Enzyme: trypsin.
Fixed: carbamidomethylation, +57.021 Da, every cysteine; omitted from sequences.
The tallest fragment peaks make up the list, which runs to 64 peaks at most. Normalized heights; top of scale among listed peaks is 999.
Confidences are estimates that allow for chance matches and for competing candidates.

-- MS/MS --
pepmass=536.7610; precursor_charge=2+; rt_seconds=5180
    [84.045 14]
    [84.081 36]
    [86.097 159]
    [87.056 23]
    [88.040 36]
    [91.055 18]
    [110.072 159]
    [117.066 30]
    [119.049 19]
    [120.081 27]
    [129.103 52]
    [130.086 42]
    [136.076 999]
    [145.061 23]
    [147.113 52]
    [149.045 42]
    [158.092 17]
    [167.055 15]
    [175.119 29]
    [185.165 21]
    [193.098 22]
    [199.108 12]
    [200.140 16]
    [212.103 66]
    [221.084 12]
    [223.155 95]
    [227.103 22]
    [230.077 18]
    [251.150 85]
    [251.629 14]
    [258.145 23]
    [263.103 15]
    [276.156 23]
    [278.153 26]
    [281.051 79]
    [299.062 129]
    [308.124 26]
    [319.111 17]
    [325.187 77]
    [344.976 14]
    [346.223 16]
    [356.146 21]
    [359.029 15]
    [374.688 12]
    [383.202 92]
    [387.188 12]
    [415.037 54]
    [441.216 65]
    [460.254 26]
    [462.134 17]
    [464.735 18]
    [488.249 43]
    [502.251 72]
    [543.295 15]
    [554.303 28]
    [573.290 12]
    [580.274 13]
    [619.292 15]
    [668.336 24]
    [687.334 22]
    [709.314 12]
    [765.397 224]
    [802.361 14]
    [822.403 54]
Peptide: SGYPNIYMK
Probability: 0.99
Modified residues: none; Molecular formula: C49H73N11O14S; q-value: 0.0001; Source protein: Tol-Pal system protein TolB (tolB, O25751); Organism: Helicobacter pylori; Order not fixed by the main ion series: S1-G2
Annotated peaks:
Imm-K-NH3 84.081
Imm-L/I 86.097
Imm-N 87.056
a(2) 117.066
y(1)-H2O 129.103
y(1)-NH3 130.086
Imm-Y 136.076
b(2) 145.061
y(1) 147.113
internal PN 212.103
y(2) 278.153
b(3) 308.124
internal PNI 325.187
y(6)-NH3++ 374.688
y(6)++ 383.202
y(3) 441.216
y(7)++ 464.735
internal YPNI 488.249
y(4) 554.303
internal PNIYM 619.292
y(5) 668.336
y(6) 765.397